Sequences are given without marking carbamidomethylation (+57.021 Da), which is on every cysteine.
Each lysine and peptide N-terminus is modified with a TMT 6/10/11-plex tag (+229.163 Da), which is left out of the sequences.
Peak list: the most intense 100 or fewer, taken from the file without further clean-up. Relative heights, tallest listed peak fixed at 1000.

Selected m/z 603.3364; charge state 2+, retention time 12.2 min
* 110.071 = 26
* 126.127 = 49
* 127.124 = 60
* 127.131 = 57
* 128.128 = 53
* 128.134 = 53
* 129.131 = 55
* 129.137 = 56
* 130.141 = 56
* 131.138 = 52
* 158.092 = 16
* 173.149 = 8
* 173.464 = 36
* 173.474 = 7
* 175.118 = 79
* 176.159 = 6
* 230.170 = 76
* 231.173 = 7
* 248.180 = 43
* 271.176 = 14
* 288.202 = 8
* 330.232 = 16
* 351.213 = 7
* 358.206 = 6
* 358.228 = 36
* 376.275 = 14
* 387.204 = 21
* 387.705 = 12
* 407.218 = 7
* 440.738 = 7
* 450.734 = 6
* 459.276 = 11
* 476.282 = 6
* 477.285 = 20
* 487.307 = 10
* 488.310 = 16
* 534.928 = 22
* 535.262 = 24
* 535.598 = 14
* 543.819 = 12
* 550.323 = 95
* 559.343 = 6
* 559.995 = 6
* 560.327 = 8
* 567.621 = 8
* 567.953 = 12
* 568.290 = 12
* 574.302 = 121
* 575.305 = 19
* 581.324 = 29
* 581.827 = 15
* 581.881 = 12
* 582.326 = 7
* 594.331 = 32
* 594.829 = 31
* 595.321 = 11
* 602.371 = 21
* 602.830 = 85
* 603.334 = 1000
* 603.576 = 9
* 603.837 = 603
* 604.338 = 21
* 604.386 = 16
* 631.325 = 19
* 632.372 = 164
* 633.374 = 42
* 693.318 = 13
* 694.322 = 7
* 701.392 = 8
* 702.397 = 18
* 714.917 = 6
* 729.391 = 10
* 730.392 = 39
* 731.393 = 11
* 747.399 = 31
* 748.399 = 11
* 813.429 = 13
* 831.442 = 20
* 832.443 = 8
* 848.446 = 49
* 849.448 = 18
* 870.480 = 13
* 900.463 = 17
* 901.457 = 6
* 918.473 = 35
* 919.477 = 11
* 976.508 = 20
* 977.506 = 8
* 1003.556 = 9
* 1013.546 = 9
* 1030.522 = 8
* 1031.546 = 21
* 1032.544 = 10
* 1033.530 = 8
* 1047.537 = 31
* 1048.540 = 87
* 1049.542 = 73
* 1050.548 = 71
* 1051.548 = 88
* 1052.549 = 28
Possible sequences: {"QTN(+0.98)GVTSLR": "secure, 99%"}
Modifications: deamidation on N3
Mass error: -2.7 ppm
Explained intensity: 73%
Cleavages seen: 8 of 8
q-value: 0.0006
Protein: Pantothenate kinase-like protein (CTHT_0014340, G0S1P5)
Organism: Chaetomium thermophilum
Residues whose order the peaks leave open: none
Assigned peaks: 126.127 reporter ion, 127.124 reporter ion, 127.131 reporter ion, 128.128 reporter ion, 128.134 reporter ion, 129.131 reporter ion, 129.137 reporter ion, 130.141 reporter ion, 131.138 reporter ion, 158.092 y1-NH3, 175.118 y1, 230.170 intact tag, 231.173 intact tag isotope, 271.176 y2-NH3, 288.202 y2, 330.232 a1, 358.206 y3-NH3, 358.228 b1, 459.276 b2, 476.282 y4, 574.302 b3, 575.305 b3 isotope, 594.331 p-H2O++, 594.829 p-H2O++ isotope, 603.334 p++, 603.837 p++ isotope, 604.338 p++ 2nd isotope, 631.325 b4, 632.372 y6, 633.374 y6 isotope, 702.397 a5, 729.391 y7-H2O, 730.392 b5, 731.393 b5 isotope, 747.399 y7, 748.399 y7 isotope, 813.429 b6-H2O, 831.442 b6, 832.443 b6 isotope, 848.446 y8, 849.448 y8 isotope, 900.463 b7-H2O, 918.473 b7, 919.477 b7 isotope, 1003.556 a8, 1013.546 b8-H2O, 1031.546 b8, 1032.544 b8 isotope

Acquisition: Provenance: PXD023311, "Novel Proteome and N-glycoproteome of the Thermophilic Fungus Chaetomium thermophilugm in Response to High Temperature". The analysed material came from Thermochaetoides thermophila. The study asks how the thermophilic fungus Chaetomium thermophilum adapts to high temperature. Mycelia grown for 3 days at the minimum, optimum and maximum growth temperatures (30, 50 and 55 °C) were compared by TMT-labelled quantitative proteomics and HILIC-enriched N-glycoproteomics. The sample: strain: CGMCC 3.17990; material: mycelium; medium: CCM medium; time: 3 days growth; temperature: 30, 50 and 55 °C mixed in one TMT set; fraction: 14. Cleavage enzyme: trypsin. Acquisition: HCD on Q Exactive Plus.